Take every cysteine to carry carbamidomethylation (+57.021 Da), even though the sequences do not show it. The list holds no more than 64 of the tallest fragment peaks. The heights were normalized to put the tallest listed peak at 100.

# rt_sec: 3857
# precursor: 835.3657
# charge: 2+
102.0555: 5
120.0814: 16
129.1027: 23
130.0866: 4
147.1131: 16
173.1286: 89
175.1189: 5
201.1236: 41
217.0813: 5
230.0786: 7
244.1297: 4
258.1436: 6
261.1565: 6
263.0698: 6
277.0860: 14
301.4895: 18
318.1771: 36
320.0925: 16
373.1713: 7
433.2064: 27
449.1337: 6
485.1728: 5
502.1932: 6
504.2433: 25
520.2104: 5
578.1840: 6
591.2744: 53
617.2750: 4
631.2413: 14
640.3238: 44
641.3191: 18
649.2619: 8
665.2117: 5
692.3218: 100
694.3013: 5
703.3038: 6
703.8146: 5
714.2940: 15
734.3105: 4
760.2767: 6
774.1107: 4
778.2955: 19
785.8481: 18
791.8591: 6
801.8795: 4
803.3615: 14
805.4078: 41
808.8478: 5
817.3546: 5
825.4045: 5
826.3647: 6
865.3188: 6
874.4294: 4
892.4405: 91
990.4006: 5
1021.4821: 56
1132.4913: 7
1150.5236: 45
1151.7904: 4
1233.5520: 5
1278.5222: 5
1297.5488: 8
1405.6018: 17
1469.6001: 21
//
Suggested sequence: SLGDM(ox)EESITSADGNK
ID confidence: 0.99
Molecular formula: C65H108N18O31S; Precursor error: +1.2 ppm; Share of listed intensity explained: 80%; Bonds covered: 15 of 15; Protein's organism: Gallus gallus; Precursor neutral mass: 1668.717 Da
Peak assignments: [(692.3218, "y7+"), (892.4405, "y9+"), (173.1286, "a2+"), (1021.4821, "y10+"), (591.2744, "y6+"), (1150.5236, "y11+"), (201.1236, "b2+"), (805.4078, "y8+"), (318.1771, "y3+"), (433.2064, "y4+"), (504.2433, "y5+"), (129.1027, "y1-H2O+"), (1469.6001, "y14+"), (778.2955, "b7+"), (1405.6018, "y14-CH4SO+"), (320.0925, "GDM(ox) internal"), (147.1131, "y1+"), (714.2940, "b7-CH4SO+"), (803.3615, "parent-CH4SO++"), (631.2413, "b6-H2O+"), (277.0860, "M(ox)E internal"), (1297.5488, "y12+"), (373.1713, "b4+"), (449.1337, "GDM(ox)E internal"), (760.2767, "b7-H2O+"), (258.1436, "b3+"), (261.1565, "y2+"), (502.1932, "b5-H2O+"), (791.8591, "y15++"), (826.3647, "parent-H2O++"), (263.0698, "DM(ox) internal"), (865.3188, "b8+"), (217.0813, "ES internal"), (520.2104, "b5+"), (102.0555, "Imm-E"), (874.4294, "y9-H2O+"), (130.0866, "y1-NH3+"), (244.1297, "y2-NH3+")]

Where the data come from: Recorded for this sample: organism: Gallus gallus; fraction: high-pH fraction 7. Peptides were generated by digestion with trypsin. The mass spectrometer used was Q Exactive, with HCD as the fragmentation method.